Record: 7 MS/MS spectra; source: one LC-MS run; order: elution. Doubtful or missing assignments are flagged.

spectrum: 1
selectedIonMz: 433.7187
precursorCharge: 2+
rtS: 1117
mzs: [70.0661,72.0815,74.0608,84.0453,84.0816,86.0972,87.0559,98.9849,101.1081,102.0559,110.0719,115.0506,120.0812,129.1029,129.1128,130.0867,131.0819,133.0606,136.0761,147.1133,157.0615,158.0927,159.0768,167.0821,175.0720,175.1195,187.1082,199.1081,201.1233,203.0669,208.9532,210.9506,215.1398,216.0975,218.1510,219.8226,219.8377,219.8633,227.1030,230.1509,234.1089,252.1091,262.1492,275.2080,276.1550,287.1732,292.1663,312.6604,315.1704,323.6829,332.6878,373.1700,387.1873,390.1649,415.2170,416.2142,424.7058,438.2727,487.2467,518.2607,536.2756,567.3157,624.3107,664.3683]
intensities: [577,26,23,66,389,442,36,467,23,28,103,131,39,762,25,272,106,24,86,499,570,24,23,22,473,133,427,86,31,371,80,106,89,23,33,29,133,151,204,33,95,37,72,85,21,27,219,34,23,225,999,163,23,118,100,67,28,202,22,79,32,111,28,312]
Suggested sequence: SDPEYKK
Estimated confidence: medium, 80%
Identified fragments:
mz,ion
147.1133,y1
275.2080,y2
438.2727,y3
567.3157,y4
664.3683,y5
332.6878,y5++
203.0669,b2
129.1029,y1-H2O
130.0867,y1-NH3
323.6829,y5-H2O++
175.0720,a2
199.1081,internal-PE-CO
227.1030,internal-PE
292.1663,internal-YK
390.1649,internal-PEY
518.2607,internal-PEYK
70.0661,imm P
84.0453,imm E-H2O
84.0816,imm K-NH3
101.1081,imm K
102.0559,imm E
136.0761,imm Y

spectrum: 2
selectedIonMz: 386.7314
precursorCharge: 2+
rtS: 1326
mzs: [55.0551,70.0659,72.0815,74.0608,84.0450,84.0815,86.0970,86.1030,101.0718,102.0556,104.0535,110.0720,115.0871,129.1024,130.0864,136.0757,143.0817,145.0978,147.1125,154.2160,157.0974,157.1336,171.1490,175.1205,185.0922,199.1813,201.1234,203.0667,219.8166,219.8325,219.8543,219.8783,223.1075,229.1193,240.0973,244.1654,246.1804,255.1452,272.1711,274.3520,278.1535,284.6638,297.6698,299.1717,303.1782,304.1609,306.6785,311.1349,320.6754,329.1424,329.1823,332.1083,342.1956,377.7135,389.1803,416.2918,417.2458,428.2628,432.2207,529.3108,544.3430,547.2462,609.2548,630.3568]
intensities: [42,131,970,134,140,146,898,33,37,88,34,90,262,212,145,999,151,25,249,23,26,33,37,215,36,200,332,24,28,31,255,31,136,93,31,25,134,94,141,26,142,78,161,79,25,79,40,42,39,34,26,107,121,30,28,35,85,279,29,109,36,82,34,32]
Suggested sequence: VEQAVVK
Estimated confidence: low, 45%
Identified fragments:
mz,ion
147.1125,y1
246.1804,y2
416.2918,y4
544.3430,y5
229.1193,b2
129.1024,y1-H2O
130.0864,y1-NH3
201.1234,a2
329.1823,a3
299.1717,internal-QAV
311.1349,internal-EQA-H2O
329.1424,internal-EQA
72.0815,imm V
84.0450,imm E-H2O
84.0815,imm K-NH3
101.0718,imm Q
102.0556,imm E

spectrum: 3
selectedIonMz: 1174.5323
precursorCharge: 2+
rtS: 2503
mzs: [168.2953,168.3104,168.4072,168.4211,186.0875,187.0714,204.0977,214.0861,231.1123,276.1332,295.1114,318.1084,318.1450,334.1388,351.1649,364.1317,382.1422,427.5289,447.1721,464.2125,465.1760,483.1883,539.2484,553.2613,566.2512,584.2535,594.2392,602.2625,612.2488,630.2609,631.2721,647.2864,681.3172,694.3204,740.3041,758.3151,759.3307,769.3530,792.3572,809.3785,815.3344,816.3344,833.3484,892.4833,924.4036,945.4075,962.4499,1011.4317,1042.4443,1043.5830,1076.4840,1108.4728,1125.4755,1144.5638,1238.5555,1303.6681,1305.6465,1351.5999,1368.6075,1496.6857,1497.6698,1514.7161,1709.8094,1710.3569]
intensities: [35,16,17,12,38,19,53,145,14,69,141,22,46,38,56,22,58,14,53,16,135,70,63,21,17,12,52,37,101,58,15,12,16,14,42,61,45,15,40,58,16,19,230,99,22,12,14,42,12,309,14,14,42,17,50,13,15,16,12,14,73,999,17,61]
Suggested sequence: unassigned

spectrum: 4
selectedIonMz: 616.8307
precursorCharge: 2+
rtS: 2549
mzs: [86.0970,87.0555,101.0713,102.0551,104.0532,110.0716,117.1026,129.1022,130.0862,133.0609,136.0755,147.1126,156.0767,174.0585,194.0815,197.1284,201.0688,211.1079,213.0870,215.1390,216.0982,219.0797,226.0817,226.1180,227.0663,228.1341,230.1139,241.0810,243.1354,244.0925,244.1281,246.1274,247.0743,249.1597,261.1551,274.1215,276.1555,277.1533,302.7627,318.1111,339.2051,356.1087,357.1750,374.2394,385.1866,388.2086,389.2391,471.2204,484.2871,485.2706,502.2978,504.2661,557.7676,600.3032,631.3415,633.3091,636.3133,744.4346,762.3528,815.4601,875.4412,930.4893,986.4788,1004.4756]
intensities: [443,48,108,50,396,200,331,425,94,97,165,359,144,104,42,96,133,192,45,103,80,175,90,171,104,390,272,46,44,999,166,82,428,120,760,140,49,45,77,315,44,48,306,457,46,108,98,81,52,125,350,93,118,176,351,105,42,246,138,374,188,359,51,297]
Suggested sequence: unknown

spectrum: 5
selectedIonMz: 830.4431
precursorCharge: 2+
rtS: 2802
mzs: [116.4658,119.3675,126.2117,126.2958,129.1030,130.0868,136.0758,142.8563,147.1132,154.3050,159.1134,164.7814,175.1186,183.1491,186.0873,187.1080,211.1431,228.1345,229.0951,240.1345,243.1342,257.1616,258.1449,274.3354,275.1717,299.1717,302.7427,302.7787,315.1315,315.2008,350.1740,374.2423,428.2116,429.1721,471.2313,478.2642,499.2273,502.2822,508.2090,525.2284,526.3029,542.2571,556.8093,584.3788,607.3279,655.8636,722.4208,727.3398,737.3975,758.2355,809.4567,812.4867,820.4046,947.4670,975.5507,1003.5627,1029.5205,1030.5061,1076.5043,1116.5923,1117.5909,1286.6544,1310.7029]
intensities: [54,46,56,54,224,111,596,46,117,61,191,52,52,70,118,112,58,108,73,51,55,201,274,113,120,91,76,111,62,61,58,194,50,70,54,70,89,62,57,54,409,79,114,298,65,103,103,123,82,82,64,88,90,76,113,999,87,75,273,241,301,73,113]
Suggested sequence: unidentified

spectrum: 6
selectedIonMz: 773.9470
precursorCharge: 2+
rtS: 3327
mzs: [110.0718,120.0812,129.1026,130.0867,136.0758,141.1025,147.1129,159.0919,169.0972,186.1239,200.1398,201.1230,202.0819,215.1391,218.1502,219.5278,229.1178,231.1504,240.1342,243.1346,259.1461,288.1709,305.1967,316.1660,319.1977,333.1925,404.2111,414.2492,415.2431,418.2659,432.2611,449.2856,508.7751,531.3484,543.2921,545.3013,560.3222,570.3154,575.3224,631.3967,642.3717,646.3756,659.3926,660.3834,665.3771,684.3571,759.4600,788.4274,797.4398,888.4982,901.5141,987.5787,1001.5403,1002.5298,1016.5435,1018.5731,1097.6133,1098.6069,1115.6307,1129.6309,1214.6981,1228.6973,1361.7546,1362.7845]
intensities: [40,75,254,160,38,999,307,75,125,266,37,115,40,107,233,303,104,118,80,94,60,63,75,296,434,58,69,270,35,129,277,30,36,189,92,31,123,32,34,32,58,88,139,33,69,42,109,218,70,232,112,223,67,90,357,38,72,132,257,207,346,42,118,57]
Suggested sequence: unidentified

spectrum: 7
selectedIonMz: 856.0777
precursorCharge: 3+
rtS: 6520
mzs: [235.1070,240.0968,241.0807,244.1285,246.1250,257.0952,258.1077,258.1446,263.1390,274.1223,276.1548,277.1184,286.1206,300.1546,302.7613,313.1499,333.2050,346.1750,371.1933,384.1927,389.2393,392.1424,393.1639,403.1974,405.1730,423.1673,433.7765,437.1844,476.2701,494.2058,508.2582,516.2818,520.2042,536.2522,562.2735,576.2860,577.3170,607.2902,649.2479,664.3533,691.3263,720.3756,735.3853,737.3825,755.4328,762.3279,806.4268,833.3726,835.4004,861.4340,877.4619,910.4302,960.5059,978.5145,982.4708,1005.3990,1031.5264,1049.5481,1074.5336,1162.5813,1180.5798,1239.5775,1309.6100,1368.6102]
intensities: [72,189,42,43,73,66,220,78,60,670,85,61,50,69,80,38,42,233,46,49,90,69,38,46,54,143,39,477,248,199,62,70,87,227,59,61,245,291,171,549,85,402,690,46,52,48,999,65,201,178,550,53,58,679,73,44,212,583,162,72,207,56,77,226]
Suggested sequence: no peptide assigned

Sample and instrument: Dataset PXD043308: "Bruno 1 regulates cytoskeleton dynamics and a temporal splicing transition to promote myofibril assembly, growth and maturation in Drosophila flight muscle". The sample was prepared from Drosophila melanogaster. The sample: material: flight muscle. The peptides come from proteins digested with trypsin. Fragmentation by HCD; spectra measured on Q Exactive HF.